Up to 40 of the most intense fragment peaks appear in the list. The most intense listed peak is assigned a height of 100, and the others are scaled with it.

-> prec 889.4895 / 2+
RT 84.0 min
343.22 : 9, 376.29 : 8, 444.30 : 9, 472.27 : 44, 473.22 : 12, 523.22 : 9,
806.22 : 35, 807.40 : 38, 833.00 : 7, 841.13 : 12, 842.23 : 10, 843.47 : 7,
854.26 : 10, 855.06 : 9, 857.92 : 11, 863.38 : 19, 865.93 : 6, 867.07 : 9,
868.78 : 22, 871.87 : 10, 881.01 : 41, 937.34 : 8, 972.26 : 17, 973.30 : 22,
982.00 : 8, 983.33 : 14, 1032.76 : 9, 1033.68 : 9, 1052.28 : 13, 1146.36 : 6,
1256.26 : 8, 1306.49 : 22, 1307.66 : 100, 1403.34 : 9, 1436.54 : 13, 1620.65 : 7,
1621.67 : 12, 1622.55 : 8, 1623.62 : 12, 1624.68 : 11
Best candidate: [TMT6plex]-LEPSANMPWFK[TMT6plex] [confident, 99%]
PTMs: a TMT 6/10/11-plex tag on the N-terminus and a TMT 6/10/11-plex tag on K11
Calculated monoisotopic mass: 1776.9639 Da
Precursor mass error: +0.3 ppm
Measured neutral mass: 1776.964 Da
Ion assignments: 343.22 b1, 376.29 y1, 444.30 a2, 472.27 b2, 473.22 b2 isotope, 523.22 y2, 806.22 y4, 841.13 b6, 937.34 y5, 972.26 b7, 1052.28 b8-NH3, 1306.49 y9

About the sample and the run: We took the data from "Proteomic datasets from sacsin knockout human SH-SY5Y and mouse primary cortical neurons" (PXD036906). Material from Mus musculus was analysed. The digestion used trypsin. Fragmentation was carried out by CID. Low-resolution MS/MS; allow 0.5 m/z on fragment masses.